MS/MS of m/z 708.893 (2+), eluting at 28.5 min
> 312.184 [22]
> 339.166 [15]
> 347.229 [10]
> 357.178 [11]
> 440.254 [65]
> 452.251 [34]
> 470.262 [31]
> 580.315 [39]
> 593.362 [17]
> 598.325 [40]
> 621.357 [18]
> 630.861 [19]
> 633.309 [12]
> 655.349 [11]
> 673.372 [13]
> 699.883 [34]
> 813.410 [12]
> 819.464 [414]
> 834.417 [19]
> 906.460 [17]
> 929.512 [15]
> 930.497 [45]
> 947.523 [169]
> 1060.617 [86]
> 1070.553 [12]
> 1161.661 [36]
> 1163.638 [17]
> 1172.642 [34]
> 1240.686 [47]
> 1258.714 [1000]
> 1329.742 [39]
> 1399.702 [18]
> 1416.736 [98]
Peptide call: SAPTLQPEFVTVK - near certain
Mods: none
Molecular formula: C65H105N15O20
Monoisotopic mass: 1415.7660 Da
Matched intensity: 87%
Bond coverage: 8 of 12
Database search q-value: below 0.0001
Marked peaks:
339.166 b4-18
347.229 y3
357.178 b4
440.254 internal-PTLQ
452.251 b5-18
470.262 b5
580.315 b6-18
593.362 y5
598.325 b6
699.883 precursor-18^2
819.464 y7
929.512 y8-18
930.497 y8-17
947.523 y8
1060.617 y9
1070.553 b10
1161.661 y10
1240.686 y11-18
1258.714 y11
1329.742 y12

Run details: Taxon: Phytophthora nicotianae. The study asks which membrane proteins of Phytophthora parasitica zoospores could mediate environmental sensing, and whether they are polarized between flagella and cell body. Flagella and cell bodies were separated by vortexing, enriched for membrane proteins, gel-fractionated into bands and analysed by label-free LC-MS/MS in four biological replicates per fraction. Sample conditions: material: zoospore flagella membrane fraction; time: zoospore stage; medium: V8 liquid medium, then 2% water agar for 7 days, zoospores released in water; extract: membrane-enriched (Mem-PER), SDS-PAGE gel band in-gel tryptic digest. Cleaved with trypsin. MS used: timsTOF Pro.